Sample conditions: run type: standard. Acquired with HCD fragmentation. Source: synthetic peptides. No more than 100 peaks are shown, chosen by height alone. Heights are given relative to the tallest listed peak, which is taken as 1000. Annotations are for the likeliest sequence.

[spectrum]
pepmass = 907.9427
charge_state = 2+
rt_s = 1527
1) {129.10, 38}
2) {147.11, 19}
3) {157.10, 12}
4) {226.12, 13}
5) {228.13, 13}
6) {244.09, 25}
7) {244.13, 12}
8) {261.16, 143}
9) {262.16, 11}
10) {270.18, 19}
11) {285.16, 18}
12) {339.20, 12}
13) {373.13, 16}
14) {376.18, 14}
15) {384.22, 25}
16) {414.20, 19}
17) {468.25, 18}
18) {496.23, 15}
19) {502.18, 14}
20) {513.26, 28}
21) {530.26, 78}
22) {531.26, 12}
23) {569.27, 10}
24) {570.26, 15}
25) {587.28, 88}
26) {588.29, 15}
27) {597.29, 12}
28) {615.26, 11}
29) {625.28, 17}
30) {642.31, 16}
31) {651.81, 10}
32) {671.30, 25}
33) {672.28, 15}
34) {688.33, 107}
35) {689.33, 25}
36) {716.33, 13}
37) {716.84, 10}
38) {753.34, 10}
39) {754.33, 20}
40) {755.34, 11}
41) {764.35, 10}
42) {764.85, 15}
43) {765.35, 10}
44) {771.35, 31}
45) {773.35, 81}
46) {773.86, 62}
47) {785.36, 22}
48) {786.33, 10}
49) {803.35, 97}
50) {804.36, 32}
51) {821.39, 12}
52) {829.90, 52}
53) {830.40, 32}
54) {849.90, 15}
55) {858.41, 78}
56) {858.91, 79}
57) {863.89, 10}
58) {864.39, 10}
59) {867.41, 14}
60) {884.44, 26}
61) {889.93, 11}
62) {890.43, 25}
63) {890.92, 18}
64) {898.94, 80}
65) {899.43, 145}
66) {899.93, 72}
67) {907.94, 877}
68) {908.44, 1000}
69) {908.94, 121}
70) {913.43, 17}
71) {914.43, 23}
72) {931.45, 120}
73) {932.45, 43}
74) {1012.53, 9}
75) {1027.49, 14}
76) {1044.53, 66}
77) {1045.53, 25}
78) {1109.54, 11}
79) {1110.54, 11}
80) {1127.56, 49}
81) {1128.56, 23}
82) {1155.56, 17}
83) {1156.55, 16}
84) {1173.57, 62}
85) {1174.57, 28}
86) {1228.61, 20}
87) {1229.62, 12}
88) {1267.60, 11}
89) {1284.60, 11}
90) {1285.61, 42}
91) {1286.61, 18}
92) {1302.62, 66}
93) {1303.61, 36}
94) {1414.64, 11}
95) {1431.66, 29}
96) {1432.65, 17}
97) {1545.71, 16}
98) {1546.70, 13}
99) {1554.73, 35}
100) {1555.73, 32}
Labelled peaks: 147.11 -> y1 | 261.16 -> y2 | 376.18 -> y3 | 530.26 -> y5 | 587.28 -> y6 | 688.33 -> y7 | 803.35 -> y8 | 931.45 -> y9 | 1044.53 -> y10 | 1173.57 -> y11 | 1302.62 -> y12 | 651.81 -> y12++ | 1431.66 -> y13 | 716.33 -> y13++ | 1545.71 -> y14 | 773.35 -> y14++ | 829.90 -> y15++ | 858.41 -> y16++ | 157.10 -> b2 | 270.18 -> b3 | 384.22 -> b4 | 513.26 -> b5 | 642.31 -> b6 | 771.35 -> b7 | 884.44 -> b8 | 1012.53 -> b9 | 1127.56 -> b10 | 1228.61 -> b11 | 1554.73 -> b15 | 244.13 -> y2-NH3 | 569.27 -> y6-H2O | 671.30 -> y7-NH3 | 913.43 -> y9-H2O | 914.43 -> y9-NH3 | 1155.56 -> y11-H2O | 1156.55 -> y11-NH3 | 1284.60 -> y12-H2O | 1414.64 -> y13-NH3 | 764.35 -> y14-H2O++ | 821.39 -> y15-NH3++ | 496.23 -> b5-NH3 | 625.28 -> b6-NH3 | 753.34 -> b7-H2O | 754.33 -> b7-NH3 | 867.41 -> b8-NH3 | 1109.54 -> b10-H2O | 1110.54 -> b10-NH3 | 129.10 -> a2 | 898.94 -> prec-H2O++ | 899.43 -> prec-NH3++ | 907.94 -> prec++ | 228.13 -> internal LN | 244.09 -> internal NE | 285.16 -> internal GLN | 373.13 -> internal NEE | 414.20 -> internal GLNE | 502.18 -> internal NEEE | 262.16 -> y2 isotope | 531.26 -> y5 isotope | 588.29 -> y6 isotope | 689.33 -> y7 isotope | 716.84 -> y13++ isotope | 764.85 -> y14-H2O++ isotope | 765.35 -> y14-H2O++ 2nd isotope | 773.86 -> y14++ isotope | 804.36 -> y8 isotope | 830.40 -> y15++ isotope | 858.91 -> y16++ isotope | 899.93 -> prec-NH3++ isotope | 908.44 -> prec++ isotope | 908.94 -> prec++ 2nd isotope | 932.45 -> y9 isotope | 1045.53 -> y10 isotope | 1128.56 -> b10 isotope | 1174.57 -> y11 isotope | 1229.62 -> b11 isotope | 1303.61 -> y12 isotope | 1432.65 -> y13 isotope | 1546.70 -> y14 isotope | 1555.73 -> b15 isotope
Candidate: VGLNEEEIKDTGPGDNK
ID confidence: almost certain, 99%
Not ruled out: none
PTMs: none
Elemental formula: C75H123N21O31
Calculated monoisotopic mass: 1813.8694 Da
Precursor error: +0.8 ppm
Backbone bonds with an ion: 15 of 16
Measured neutral mass: 1813.871 Da
Order taken from the database: P13-G14